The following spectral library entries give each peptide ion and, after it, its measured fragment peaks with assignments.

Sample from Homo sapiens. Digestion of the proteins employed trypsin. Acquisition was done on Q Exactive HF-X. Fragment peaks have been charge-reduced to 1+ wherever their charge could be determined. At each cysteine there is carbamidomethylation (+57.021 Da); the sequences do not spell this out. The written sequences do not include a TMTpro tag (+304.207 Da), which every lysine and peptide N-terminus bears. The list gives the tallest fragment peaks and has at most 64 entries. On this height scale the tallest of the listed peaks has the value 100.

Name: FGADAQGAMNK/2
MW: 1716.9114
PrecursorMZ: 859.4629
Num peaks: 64
110.072 9
175.119 26
230.170 55
232.177 10
233.180 18
254.161 8
305.214 56 cleaved tag
323.225 8
348.257 8
376.252 23
388.288 26
424.289 18 a1
451.320 54 y1
452.283 36 b1
489.336 9
509.306 16 b2
542.305 8
552.347 9 a3
565.364 29 y2
580.342 13 b3
592.327 19
626.396 11
641.374 28
642.376 31
663.364 7
669.437 8
695.370 72 b4
696.409 19 y3
766.406 17 b5
767.440 6 y4
783.435 6
824.464 35 y5
828.437 7
850.479 12
866.474 7 a6
894.466 32 b6
951.488 21 b7
952.517 10 y6
978.470 11
979.473 14
994.529 9 a8
1022.522 23 b8
1023.561 25 y7
1028.520 35
1153.563 14 b9
1197.529 7
1243.597 8
1266.646 11 y10
1267.610 6 b10
1268.596 6
1413.709 6
1441.691 6
1445.692 15
1458.702 70
1462.714 64
1539.759 14
1543.771 14
1546.666 9
1556.781 46
1562.798 57
1619.839 100
1637.846 16
1717.920 58 precursor
1799.826 19
ID confidence: almost certain